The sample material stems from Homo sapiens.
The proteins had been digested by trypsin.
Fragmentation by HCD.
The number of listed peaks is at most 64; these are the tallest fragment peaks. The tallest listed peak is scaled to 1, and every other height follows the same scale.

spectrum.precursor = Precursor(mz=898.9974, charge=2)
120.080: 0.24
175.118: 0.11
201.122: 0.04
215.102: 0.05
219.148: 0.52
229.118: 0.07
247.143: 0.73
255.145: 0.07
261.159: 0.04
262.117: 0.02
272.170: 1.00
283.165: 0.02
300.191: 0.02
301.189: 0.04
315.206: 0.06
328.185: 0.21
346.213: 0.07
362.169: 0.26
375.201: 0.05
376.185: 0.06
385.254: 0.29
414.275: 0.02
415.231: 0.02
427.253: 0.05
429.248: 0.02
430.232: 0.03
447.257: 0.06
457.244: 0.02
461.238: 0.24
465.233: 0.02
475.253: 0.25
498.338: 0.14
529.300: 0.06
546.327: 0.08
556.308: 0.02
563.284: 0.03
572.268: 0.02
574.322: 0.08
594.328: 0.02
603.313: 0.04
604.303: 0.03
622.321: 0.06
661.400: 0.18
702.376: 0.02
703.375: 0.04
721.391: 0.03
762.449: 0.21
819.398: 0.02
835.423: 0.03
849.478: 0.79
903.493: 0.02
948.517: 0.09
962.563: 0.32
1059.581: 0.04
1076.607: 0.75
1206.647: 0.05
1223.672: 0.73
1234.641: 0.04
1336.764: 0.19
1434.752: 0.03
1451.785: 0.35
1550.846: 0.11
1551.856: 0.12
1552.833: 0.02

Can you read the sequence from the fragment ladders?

The precursor sits at m/z 898.9974 with charge 2+, so the neutral mass is 1795.980 Da.

We read the y series from the C-terminus, starting from water plus a proton (19.018):
y1 175.118: +156.100 = R
y2 272.170: +97.052 = P
y3 385.254: +113.084 = L/I
y4 498.338: +113.084 = L/I
y5 661.400: +163.062 = Y
y6 762.449: +101.049 = T
y7 849.478: +87.029 = S
y8 962.563: +113.085 = L/I
y9 1076.607: +114.044 = N
y10 1223.672: +147.065 = F
y11 1336.764: +113.092 = L/I
y12 1451.785: +115.021 = D
y13 1550.846: +99.061 = V
Remainder from the last y ion to MH+: 246.14 = possibly F + V (order not shown)

b series, read from the N-terminus, starting from a proton (1.007):
b2 247.143: +246.136 = possibly F + V (order not shown)
b3 346.213: +99.070 = V
b4 461.238: +115.025 = D
b5 574.322: +113.084 = L/I
b6 721.391: +147.069 = F
b7 835.423: +114.032 = N
b8 948.517: +113.094 = L/I

Result: [246.136]VDLFNLSTYLLPR, incomplete where a mass is shown. L = Leu or Ile.

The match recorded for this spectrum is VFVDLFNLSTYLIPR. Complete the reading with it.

VF weighs 246.137, for the gap of 246.136.
The peptide's calculated mass is 1795.987 Da.

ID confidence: 99%
Fragment assignments: 120.08 (immonium F) | 175.12 (y1) | 201.12 (internal-LS) | 215.10 (internal-VD) | 219.15 (a2) | 229.12 (internal-DL) | 247.14 (b2) | 255.15 (y2-17) | 261.16 (internal-LF) | 262.12 (internal-FN) | 272.17 (y2) | 328.19 (internal-VDL) | 346.21 (b3) | 362.17 (internal-FVD) | 375.20 (internal-LFN) | 376.19 (internal-DLF) | 385.25 (y3) | 461.24 (b4) | 465.23 (internal-LSTY) | 475.25 (internal-FVDL) | 498.34 (y4) | 546.33 (a5) | 556.31 (b5-18) | 574.32 (b5) | 661.40 (y5) | 703.38 (b6-18) | 721.39 (b6) | 762.45 (y6) | 835.42 (b7) | 849.48 (y7) | 948.52 (b8) | 962.56 (y8) | 1059.58 (y9-17) | 1076.61 (y9) | 1206.65 (y10-17) | 1223.67 (y10) | 1336.76 (y11) | 1434.75 (y12-17) | 1451.79 (y12) | 1550.85 (y13) | 1551.86 (y13 isotope)